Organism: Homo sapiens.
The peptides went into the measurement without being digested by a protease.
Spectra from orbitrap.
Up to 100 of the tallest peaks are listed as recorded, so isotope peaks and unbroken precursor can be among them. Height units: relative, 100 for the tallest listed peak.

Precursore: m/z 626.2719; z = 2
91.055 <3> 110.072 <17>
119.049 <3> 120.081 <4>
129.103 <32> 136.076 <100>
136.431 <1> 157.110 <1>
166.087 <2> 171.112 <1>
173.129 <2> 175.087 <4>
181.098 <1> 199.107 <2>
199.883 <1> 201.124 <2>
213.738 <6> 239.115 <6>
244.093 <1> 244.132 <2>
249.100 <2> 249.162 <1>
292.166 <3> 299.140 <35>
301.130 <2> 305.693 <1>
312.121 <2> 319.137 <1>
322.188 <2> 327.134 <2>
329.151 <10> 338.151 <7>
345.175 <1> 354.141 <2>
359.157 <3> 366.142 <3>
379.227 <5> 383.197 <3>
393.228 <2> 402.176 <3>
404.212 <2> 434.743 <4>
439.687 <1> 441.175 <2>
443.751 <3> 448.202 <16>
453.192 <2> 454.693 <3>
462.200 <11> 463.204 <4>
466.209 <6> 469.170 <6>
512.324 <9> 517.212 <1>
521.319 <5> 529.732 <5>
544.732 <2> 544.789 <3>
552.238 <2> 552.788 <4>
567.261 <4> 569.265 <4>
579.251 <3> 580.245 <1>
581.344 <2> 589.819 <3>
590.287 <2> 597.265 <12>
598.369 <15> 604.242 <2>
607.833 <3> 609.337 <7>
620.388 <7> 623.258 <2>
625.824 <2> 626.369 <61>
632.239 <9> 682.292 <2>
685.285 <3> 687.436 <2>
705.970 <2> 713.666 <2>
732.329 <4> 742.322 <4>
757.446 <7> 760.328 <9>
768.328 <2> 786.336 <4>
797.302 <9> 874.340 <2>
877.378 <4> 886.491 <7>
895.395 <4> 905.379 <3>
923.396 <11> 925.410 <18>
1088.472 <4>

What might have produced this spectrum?
YYKDDTHYF - 99%

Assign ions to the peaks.
mz,ion
166.09,y1
329.15,y2
466.21,y3
567.26,y4
682.29,y5
925.41,y7
1088.47,y8
544.73,y8^2
327.13,b2
685.29,b5
786.34,b6
923.40,b7
462.20,b7^2
448.20,y3-H2O
454.69,y7-NH3^2
768.33,b6-H2O
905.38,b7-H2O
453.19,b7-H2O^2
299.14,a2
895.40,a7
239.12,TH internal
244.13,KD internal
292.17,YK internal
301.13,HY internal
354.14,DTH internal
359.16,KDD internal
402.18,THY internal
469.17,DDTH internal
110.07,imm. H
120.08,imm. F
136.08,imm. Y

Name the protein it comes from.
[F-actin]-monooxygenase MICAL3 (MICAL3, Q7RTP6), residues 291 to 299 (not unique: other genes encoding it, 1).

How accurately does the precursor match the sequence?
The mass error is +3.9 ppm, as the calculated m/z is 626.2695.

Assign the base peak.
The ion observed at m/z 136.076 is imm. Y. It represents the immonium ion of tyrosine.